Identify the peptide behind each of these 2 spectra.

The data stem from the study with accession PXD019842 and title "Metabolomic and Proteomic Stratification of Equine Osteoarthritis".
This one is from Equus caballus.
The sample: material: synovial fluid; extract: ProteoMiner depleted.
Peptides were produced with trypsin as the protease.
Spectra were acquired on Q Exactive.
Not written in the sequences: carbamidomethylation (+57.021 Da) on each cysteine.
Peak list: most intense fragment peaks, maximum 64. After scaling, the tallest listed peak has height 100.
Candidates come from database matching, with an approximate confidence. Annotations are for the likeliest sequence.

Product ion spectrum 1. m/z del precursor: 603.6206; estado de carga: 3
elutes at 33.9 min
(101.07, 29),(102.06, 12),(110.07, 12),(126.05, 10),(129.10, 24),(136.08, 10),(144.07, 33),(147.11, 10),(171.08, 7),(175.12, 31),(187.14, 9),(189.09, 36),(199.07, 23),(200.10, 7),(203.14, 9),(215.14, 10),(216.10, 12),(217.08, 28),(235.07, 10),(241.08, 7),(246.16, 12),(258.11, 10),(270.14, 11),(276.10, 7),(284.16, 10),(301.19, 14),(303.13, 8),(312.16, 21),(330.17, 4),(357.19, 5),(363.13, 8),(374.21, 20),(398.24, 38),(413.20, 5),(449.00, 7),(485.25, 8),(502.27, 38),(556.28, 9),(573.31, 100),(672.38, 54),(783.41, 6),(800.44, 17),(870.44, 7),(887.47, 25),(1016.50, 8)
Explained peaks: 175.12 [y1]; 246.16 [y2]; 374.21 [y3]; 502.27 [y4]; 573.31 [y5]; 672.38 [y6]; 800.44 [y7]; 887.47 [y8]; 1016.50 [y9]; 217.08 [b2]; 330.17 [b3]; 357.19 [y3-NH3]; 485.25 [y4-NH3]; 556.28 [y5-NH3]; 783.41 [y7-NH3]; 870.44 [y8-NH3]; 199.07 [b2-H2O]; 312.16 [b3-H2O]; 413.20 [b4-H2O]; 189.09 [a2]; 187.14 [TL-CO internal]; 200.10 [AQ internal]; 215.14 [TL internal]; 216.10 [SQ internal]; 235.07 [SM[+15.9949] internal]; 258.11 [QE internal]; 276.10 [M[+15.9949]Q internal]; 363.13 [SM[+15.9949]Q internal]; 101.07 [Q immonium]; 102.06 [E immonium]
Potential peptides:
- DTLTSM[+15.9949]QESQVAQQAR: 0.99
Protein match: Apolipoprotein C-III (APOC3, P0DN28)

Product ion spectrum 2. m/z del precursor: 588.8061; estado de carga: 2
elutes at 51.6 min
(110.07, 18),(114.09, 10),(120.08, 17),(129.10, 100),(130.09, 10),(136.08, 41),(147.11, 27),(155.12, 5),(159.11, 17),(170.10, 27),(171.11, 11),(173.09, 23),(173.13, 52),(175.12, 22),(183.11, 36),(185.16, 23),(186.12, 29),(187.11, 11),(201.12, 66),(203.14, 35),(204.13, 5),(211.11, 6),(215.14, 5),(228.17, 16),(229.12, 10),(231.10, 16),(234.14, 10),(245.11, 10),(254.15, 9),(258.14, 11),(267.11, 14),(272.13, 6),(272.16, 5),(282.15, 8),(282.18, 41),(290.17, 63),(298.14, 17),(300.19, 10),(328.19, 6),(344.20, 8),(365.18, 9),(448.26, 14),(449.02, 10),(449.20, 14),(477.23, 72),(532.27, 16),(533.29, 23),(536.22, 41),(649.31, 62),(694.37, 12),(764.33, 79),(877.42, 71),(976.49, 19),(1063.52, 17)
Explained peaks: 175.12 [y1]; 449.20 [y3]; 536.22 [y4]; 649.31 [y5]; 764.33 [y6]; 877.42 [y7]; 976.49 [y8]; 1063.52 [y9]; 532.27 [y9++]; 201.12 [b2]; 300.19 [b3]; 272.13 [y2-NH3]; 183.11 [b2-H2O]; 282.18 [b3-H2O]; 173.13 [a2]; 159.11 [SV-CO internal]; 187.11 [SV internal]; 229.12 [LD internal]; 328.19 [VLD internal]
Potential peptides:
- LSVLDLSCNR: 0.99
Protein match: Monocyte differentiation antigen CD14 (CD14, Q9TTT3)